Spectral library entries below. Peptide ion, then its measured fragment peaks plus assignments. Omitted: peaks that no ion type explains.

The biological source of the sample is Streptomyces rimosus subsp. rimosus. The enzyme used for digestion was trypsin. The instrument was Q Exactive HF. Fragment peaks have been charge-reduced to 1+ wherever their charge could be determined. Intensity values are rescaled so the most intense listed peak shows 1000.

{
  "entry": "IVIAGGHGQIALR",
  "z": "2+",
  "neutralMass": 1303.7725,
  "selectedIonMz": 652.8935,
  "m_z": [101.072, 110.072, 175.120, 185.165, 186.090, 213.160, 657.405, 794.469, 908.509, 979.547, 1092.630],
  "intensity": [186, 382, 467, 444, 149, 484, 239, 223, 646, 1000, 853],
  "ion": ["imm(Q)", "imm(H)", "y1", "a2", "int(AGG)", "b2", "y6", "y7", "y9", "y10", "y11"]
}
Certainty: firm, 99%